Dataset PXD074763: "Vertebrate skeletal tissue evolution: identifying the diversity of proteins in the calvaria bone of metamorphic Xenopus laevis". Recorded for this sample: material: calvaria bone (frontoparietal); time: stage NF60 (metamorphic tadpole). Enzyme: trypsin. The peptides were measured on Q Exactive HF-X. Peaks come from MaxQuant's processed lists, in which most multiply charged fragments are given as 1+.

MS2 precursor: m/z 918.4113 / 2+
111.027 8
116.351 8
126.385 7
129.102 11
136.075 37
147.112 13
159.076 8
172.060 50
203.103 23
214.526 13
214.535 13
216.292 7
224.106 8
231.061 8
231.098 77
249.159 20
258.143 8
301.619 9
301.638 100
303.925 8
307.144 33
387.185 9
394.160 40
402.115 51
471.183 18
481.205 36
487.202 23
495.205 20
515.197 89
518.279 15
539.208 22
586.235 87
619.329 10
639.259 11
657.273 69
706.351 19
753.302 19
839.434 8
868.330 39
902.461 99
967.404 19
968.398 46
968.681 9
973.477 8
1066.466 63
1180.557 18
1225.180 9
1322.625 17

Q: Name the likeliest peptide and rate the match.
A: [Acetyl]-EDDIAALVVDNGSGMC[Carbamidomethyl]K (high, 99%)

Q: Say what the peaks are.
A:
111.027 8 unassigned
116.351 8 unassigned
126.385 7 unassigned
129.102 11 y1-H2O
136.075 37 unassigned
147.112 13 y1
159.076 8 unassigned
172.060 50 b1
203.103 23 unassigned
214.526 13 unassigned
214.535 13 unassigned
216.292 7 unassigned
224.106 8 unassigned
231.061 8 internal DD
231.098 77 unassigned
249.159 20 unassigned
258.143 8 unassigned
301.619 9 unassigned
301.638 100 unassigned
303.925 8 unassigned
307.144 33 y2
387.185 9 unassigned
394.160 40 unassigned
402.115 51 b3
471.183 18 unassigned
481.205 36 unassigned
487.202 23 a4
495.205 20 y4
515.197 89 b4
518.279 15 unassigned
539.208 22 unassigned
586.235 87 b5
619.329 10 unassigned
639.259 11 y6
657.273 69 b6
706.351 19 unassigned
753.302 19 y7
839.434 8 unassigned
868.330 39 y8
902.461 99 unassigned
967.404 19 y9
968.398 46 unassigned
968.681 9 unassigned
973.477 8 unassigned
1066.466 63 y10
1180.557 18 unassigned
1225.180 9 unassigned
1322.625 17 unassigned

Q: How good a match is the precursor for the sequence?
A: Error in ppm: +0.2 (calculated m/z 918.4111).

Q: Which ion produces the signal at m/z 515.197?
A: You are looking at b4 at m/z 515.197, which corresponds to the first 4 residues (EDDI), charge 1+.

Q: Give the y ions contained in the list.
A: y1, y2, y4, y6, y7, y8, y9 and y10.